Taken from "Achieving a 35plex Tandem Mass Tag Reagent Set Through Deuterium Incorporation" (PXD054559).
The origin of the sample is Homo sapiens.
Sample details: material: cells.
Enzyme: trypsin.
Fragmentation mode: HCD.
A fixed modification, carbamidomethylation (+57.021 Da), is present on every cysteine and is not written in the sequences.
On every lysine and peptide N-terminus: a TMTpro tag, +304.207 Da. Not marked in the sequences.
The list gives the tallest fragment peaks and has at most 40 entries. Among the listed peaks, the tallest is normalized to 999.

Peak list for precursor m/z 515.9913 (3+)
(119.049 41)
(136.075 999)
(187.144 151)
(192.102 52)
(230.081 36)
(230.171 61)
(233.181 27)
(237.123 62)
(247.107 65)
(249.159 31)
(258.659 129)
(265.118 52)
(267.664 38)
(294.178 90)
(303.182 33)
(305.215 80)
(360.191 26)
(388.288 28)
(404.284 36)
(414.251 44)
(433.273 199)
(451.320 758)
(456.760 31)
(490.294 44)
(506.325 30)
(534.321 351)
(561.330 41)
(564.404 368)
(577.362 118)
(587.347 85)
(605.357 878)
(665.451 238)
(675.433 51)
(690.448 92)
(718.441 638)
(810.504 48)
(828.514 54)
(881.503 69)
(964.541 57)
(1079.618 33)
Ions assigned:
mz,ion
451.32,y1 +K
564.40,y2 +L
665.45,y3 +T
828.51,y4 +Y
433.27,b1 +Q
534.32,b2 +T
605.36,b3 +A
718.44,b4 +L
881.50,b5 +Y
810.50,y4-H2O
587.35,b3-H2O
964.54,b6-H2O
506.33,a2
577.36,a3
690.45,a4
237.12,internal-YT-CO
247.11,internal-YT-H2O
265.12,internal-YT
136.08,imm Y
305.22,cleaved tag
Ranking:
  QTALYTLK (0.90)
Mods: only the fixed ones
Formula: C59[13C]14H122N12[15N]4O19
Theoretical neutral mass: 1544.9423 Da
Explained intensity: 84%
Bonds covered: 7 of 7
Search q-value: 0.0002
Protein match: HEAT repeat-containing protein 1 (HEATR1, Q9H583)
Measured neutral mass: 1544.952 Da
Residues whose order the peaks leave open: none